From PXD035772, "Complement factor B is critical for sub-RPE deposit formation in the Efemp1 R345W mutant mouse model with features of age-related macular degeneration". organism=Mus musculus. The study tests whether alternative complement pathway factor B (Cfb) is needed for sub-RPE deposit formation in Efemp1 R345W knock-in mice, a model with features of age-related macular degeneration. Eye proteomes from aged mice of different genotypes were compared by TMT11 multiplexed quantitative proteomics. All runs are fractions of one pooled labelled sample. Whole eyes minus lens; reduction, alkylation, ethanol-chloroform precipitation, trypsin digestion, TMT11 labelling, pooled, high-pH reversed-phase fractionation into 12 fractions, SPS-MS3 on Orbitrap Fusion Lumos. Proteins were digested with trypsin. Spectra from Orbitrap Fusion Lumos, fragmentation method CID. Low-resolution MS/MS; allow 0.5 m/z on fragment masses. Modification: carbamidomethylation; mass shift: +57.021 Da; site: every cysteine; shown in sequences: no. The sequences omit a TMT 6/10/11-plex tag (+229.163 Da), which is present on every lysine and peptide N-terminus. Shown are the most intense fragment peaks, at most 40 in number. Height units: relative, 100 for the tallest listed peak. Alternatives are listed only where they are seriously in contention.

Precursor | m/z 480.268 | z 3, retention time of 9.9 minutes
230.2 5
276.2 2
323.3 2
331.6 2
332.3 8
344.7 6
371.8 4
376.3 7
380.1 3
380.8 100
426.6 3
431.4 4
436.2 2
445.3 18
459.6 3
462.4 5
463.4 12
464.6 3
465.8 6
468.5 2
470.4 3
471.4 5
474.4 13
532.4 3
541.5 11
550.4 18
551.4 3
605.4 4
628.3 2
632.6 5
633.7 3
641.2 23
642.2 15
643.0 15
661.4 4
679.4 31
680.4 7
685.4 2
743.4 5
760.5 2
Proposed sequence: RTASDESSK, probability 0.99
Mods: only the fixed ones; Formula: C53[13C]8H105N15[15N]2O22; Share of listed intensity explained: 61%; Backbone bonds with an ion: 5 of 8; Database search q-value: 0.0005; Source protein: Desmoplakin (Dsp, E9Q557); Position in protein: 1594-1602; Species: Mus musculus; Observed mass: 1437.782 Da; Stretches of unproven order: R1-S4
Peak assignments: 323.3 -> b4++ | 376.3 -> y1 | 380.8 -> b5++ | 445.3 -> b6++ or y2-H2O | 463.4 -> y2 | 470.4 -> b2-NH3 | 474.4 -> precursor-H2O+++ | 541.5 -> b3-NH3 | 550.4 -> y3 | 551.4 -> y3 iso1 | 679.4 -> y4 | 680.4 -> y4 iso1 | 760.5 -> b5